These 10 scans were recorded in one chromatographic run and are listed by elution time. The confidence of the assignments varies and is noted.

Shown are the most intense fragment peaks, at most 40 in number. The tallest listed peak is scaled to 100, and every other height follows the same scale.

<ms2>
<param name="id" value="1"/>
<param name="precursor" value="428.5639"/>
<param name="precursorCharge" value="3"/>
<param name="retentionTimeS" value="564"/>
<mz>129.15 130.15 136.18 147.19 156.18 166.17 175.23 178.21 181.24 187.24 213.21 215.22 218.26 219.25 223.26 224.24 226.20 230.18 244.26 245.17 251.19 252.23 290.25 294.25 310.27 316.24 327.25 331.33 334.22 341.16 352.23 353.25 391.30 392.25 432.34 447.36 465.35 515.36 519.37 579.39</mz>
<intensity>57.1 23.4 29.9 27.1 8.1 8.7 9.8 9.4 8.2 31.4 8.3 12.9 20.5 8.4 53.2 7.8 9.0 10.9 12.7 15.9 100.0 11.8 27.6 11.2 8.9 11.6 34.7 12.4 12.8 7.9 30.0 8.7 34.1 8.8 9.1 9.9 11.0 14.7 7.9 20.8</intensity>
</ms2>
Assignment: HITINADKPM(+15.99)K
Reliability: high, 99%
Calculated mass: 1282.6704 Da | Precursor mass error: -0.4 ppm | Organism: Apis mellifera | Peptide ends: one end was not made by the enzyme
Peaks accounted for: y1 at 147.19 | y2 at 294.25 | y3 at 391.30 | y4 at 519.37 | b2 at 251.19 | b3 at 352.23 | b4 at 465.35 | b5 at 579.39 | b5++ at 290.25 | y1-H2O at 129.15 | b3-H2O at 334.22 | a2 at 223.26 | b4-H2O or b8++ at 447.36 | y3 isotope at 392.25

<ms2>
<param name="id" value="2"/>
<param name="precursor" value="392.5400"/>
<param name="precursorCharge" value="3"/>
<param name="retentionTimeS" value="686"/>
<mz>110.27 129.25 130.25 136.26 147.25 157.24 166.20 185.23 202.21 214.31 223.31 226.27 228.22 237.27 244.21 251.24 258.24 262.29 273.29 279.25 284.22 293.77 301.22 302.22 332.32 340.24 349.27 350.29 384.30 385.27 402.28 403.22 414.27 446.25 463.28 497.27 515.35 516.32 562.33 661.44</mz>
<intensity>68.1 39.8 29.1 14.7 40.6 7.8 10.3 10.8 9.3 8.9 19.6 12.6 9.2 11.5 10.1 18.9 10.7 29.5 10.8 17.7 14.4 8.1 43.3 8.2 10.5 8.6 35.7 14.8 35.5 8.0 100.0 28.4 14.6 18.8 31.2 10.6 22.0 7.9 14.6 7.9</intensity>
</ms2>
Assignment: TYHIVVNSDK
Reliability: high, 99%
Calculated mass: 1174.5982 Da | Precursor mass error: -0.1 ppm | Organism: Apis mellifera | Peptide ends: one end was not made by the enzyme
Peaks accounted for: y1 at 147.25 | y2 at 262.29 | y3 at 349.27 | y4 at 463.28 | y5 at 562.33 | y6 at 661.44 | b3 at 402.28 | b4++ at 258.24 | b7++ at 414.27 | y1-H2O at 129.25 | y2-H2O at 244.21 | y4-NH3 at 446.25 | b3-H2O at 384.30 | a2 at 237.27 | b4 or b9++ at 515.35 | imm. H at 110.27 | imm. Y at 136.26 | b3-H2O isotope at 385.27 | b3 isotope at 403.22

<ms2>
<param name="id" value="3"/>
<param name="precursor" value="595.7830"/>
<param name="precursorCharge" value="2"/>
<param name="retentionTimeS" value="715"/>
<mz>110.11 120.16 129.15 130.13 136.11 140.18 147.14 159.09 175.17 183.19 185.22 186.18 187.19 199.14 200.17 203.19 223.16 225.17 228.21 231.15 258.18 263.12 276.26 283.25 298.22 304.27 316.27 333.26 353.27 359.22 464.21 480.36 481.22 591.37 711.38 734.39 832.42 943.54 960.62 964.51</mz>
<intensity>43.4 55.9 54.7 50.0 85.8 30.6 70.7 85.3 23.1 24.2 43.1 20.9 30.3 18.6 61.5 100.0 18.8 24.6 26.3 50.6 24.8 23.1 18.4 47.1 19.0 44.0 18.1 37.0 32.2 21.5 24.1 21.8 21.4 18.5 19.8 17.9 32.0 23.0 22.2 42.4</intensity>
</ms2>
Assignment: TEQSHQFWK
Reliability: high, 99%
Calculated mass: 1189.5516 Da | Precursor mass error: -0.1 ppm | Peptide ends: one end was not made by the enzyme
Peaks accounted for: y1 at 147.14 | y2 at 333.26 | y3 at 480.36 | y6 at 832.42 | y7 at 960.62 | b2 at 231.15 | b3 at 359.22 | b6 at 711.38 | y1-H2O at 129.15 | y2-NH3 at 316.27 | y4-NH3 at 591.37 | y7-NH3 at 943.54 | a2 at 203.19 | imm. H at 110.11 | imm. F at 120.16 | imm. W at 159.09

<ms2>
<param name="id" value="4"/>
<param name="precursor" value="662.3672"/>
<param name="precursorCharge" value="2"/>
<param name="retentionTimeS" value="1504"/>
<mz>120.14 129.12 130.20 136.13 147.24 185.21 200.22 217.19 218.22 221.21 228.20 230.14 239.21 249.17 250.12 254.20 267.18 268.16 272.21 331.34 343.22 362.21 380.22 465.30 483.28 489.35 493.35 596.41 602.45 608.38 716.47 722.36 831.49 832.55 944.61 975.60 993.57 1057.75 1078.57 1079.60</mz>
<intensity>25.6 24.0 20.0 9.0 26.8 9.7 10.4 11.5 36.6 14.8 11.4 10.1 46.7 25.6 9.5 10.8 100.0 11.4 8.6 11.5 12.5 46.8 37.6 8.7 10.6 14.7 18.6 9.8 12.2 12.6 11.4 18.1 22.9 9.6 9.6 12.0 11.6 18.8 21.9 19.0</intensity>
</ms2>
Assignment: HELIN(+0.98)NLGTIAK
Reliability: fairly high, 95%
Other possibilities: HELINN(+0.98)LGTIAK (very low, 5%)
Localization is not certain.
Calculated mass: 1322.7194 Da | Precursor mass error: +0.3 ppm | Organism: Apis mellifera
Peaks accounted for under the best match: y1 at 147.24 | y2 at 218.22 | y3 at 331.34 | y5 at 489.35 | y6 at 602.45 | y7 at 716.47 | y8 at 831.49 | y9 at 944.61 | y10 at 1057.75 | b2 at 267.18 | b3 at 380.22 | b4 at 493.35 | b5 at 608.38 | b6 at 722.36 | b9 at 993.57 | y1-H2O at 129.12 | y2-H2O at 200.22 | b2-H2O at 249.17 | b3-H2O at 362.21 | b9-H2O at 975.60 | a2 at 239.21 | a4 at 465.30 | y8 isotope at 832.55

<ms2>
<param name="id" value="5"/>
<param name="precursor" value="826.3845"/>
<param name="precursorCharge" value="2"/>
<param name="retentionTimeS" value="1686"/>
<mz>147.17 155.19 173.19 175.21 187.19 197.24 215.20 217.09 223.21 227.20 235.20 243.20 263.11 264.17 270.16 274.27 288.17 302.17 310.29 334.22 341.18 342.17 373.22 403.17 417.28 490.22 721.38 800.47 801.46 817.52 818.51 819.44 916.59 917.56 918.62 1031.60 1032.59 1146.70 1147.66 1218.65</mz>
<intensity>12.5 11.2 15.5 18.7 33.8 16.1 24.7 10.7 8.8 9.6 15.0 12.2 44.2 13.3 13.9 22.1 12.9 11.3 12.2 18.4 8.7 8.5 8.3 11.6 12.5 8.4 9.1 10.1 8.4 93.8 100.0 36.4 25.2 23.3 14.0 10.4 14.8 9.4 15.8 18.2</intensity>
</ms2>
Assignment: FDATAN(+0.98)DVPGPYEVR
Reliability: low, 60%
Peaks accounted for: y1 at 175.21 | y2 at 274.27 | y3 at 403.17 | y8 at 916.59 | y9 at 1031.60 | y10 at 1146.70 | b2 at 263.11 | b3 at 334.22 | y7-NH3 at 800.47 | b4-H2O at 417.28 | a2 at 235.20

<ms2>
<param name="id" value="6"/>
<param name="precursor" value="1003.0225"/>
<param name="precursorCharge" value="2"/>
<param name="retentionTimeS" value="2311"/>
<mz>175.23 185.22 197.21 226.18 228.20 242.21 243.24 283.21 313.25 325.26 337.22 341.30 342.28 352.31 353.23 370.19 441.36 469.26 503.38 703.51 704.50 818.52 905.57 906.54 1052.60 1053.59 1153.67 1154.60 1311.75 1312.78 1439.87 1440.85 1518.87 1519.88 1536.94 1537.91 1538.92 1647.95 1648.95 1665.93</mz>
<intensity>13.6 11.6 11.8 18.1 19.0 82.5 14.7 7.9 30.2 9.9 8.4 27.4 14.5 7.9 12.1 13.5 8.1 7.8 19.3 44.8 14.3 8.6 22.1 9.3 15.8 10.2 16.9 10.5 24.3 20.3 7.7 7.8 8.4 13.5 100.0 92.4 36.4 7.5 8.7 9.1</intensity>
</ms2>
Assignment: AGLVQPQGTTFSN(+0.98)SISQLR
Reliability: fairly high, 95%
Calculated mass: 2004.0276 Da | Precursor mass error: +1.4 ppm | Organism: Apis mellifera
Peaks accounted for: y1 at 175.23 | y4 at 503.38 | y6 at 703.51 | y7 at 818.52 | y8 at 905.57 | y9 at 1052.60 | y10 at 1153.67 | y12 at 1311.75 | y13 at 1439.87 | y14 at 1536.94 | b3 at 242.21 | b4 at 341.30 | b5 at 469.26 | y14-H2O at 1518.87 | y14-NH3 at 1519.88 | y15-NH3 at 1647.95 | a4 at 313.25 | a5 at 441.36 | y6 isotope at 704.50 | y8 isotope at 906.54 | y9 isotope at 1053.59 | y10 isotope at 1154.60 | y12 isotope at 1312.78 | y13 isotope at 1440.85 | y14 isotope at 1537.91 | y15-NH3 isotope at 1648.95

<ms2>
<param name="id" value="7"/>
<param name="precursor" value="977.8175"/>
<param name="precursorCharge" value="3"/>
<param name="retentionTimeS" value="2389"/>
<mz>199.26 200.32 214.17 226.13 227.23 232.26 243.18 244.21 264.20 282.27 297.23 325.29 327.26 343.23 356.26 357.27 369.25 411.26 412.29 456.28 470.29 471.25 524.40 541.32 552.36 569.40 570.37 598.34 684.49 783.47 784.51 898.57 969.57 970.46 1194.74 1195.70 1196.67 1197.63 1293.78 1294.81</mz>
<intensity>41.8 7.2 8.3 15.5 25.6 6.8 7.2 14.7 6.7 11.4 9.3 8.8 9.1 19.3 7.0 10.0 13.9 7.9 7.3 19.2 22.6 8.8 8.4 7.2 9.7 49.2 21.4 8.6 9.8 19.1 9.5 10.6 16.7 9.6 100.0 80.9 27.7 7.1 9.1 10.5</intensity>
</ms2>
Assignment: IIENVIYDEPTTSYVPQADVDVTHGR
Reliability: fairly high, 90%
Calculated mass: 2930.4298 Da | Precursor mass error: +0.3 ppm | Organism: Apis mellifera | Peptide ends: one end was not made by the enzyme
Peaks accounted for: y2 at 232.26 | y3 at 369.25 | y6 at 684.49 | y7 at 783.47 | y8 at 898.57 | y9 at 969.57 | y11 at 1194.74 | y12 at 1293.78 | b2 at 227.23 | b3 at 356.26 | y2-H2O at 214.17 | a2 at 199.26 | a5 at 541.32 | y4 or b4 at 470.29 | b5-NH3 or y5-NH3 at 552.36 | y5 or b5 at 569.40 | y7 isotope at 784.51 | y9 isotope at 970.46 | y11 isotope at 1195.70

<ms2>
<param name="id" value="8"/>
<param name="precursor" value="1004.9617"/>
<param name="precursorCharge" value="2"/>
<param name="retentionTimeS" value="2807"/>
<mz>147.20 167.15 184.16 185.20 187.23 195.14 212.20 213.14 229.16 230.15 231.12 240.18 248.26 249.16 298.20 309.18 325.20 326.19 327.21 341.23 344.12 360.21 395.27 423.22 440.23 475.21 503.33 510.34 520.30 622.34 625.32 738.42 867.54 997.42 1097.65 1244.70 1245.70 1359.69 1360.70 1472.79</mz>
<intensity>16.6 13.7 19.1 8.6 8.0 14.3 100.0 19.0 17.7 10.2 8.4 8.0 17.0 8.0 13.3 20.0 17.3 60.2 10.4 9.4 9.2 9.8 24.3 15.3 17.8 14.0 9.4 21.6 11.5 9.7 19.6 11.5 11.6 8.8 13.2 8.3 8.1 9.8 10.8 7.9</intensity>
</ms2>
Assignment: PNNPNLDFTEEIDDFTK
Reliability: high, 99%
Calculated mass: 2007.9062 Da | Precursor mass error: +1.3 ppm
Peaks accounted for: y1 at 147.20 | y2 at 248.26 | y3 at 395.27 | y4 at 510.34 | y5 at 625.32 | y6 at 738.42 | y7 at 867.54 | y9 at 1097.65 | y10 at 1244.70 | y11 at 1359.69 | y12 at 1472.79 | b2 at 212.20 | b3 at 326.19 | b4 at 423.22 | b2-NH3 at 195.14 | b3-NH3 at 309.18 | b5-NH3 at 520.30 | a2 at 184.16 | a3 at 298.20 | a6 at 622.34 | y10 isotope at 1245.70

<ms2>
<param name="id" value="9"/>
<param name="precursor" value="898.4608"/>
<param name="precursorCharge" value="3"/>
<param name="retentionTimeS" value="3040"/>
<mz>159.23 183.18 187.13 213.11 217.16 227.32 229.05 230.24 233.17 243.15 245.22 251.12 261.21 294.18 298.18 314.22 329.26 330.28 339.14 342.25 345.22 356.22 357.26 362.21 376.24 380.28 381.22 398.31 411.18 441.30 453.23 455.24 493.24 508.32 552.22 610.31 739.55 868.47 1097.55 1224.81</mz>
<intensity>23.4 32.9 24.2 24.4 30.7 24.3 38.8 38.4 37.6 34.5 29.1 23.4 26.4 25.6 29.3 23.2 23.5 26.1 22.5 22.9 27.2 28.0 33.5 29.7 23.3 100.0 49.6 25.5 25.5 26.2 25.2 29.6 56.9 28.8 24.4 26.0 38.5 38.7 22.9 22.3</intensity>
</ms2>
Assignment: NQHLFVELDQFIQNLHAGENTII
Reliability: fairly high, 90%
Calculated mass: 2692.3609 Da | Precursor mass error: -0.1 ppm | Organism: Apis mellifera | Peptide ends: one end was not made by the enzyme
Peaks accounted for: y2 at 245.22 | b2 at 243.15 | b3 at 380.28 | b4 at 493.24 | b6 at 739.55 | b7 at 868.47 | y3-NH3 at 329.26 | b3-H2O at 362.21

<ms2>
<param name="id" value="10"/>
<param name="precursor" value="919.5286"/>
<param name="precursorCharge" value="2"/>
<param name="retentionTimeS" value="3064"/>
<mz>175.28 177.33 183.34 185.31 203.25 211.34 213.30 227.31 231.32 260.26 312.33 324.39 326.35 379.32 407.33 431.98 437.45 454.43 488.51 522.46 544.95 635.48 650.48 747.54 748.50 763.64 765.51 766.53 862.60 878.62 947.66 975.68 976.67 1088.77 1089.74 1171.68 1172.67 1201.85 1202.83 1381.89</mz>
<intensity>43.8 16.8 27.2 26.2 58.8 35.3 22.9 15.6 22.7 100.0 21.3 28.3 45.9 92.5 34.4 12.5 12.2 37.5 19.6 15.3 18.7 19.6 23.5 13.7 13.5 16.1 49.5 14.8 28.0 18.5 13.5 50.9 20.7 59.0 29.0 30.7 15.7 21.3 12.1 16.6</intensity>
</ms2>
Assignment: AMGFPLDKPVDPLLLVL
Reliability: fairly high, 85%
Calculated mass: 1837.0423 Da | Precursor mass error: +0.2 ppm | Organism: Apis mellifera | Peptide ends: one end was not made by the enzyme
Peaks accounted for: y2 at 231.32 | b2 at 203.25 | b3 at 260.26 | b4 at 407.33 | b11 at 1171.68 | b13 at 1381.89 | y2-H2O at 213.30 | y3-H2O at 326.35 | y10-H2O++ at 544.95 | b2-H2O at 185.31 | a2 at 175.28 | a4 at 379.32 | b11 isotope at 1172.67

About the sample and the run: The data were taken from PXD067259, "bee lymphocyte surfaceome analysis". The biological source of the sample is Apis mellifera. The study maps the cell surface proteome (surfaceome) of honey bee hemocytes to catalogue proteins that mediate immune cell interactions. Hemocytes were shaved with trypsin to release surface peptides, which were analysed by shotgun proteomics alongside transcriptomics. Hemolymph hemocytes pelleted, washed with EDTA-DPBS or EDTA-ABC, cell-surface shaving with trypsin 1 h at 37°C, supernatant further digested 16 h, Omix tip cleanup; nano LC (uPAC column) on Orbitrap Exploris 240, 60 min DDA shotgun. Enzyme: trypsin. Tandem mass spectra were obtained on Orbitrap Exploris 240 by means of HCD fragmentation. Fragment m/z values are accurate only to about 0.5.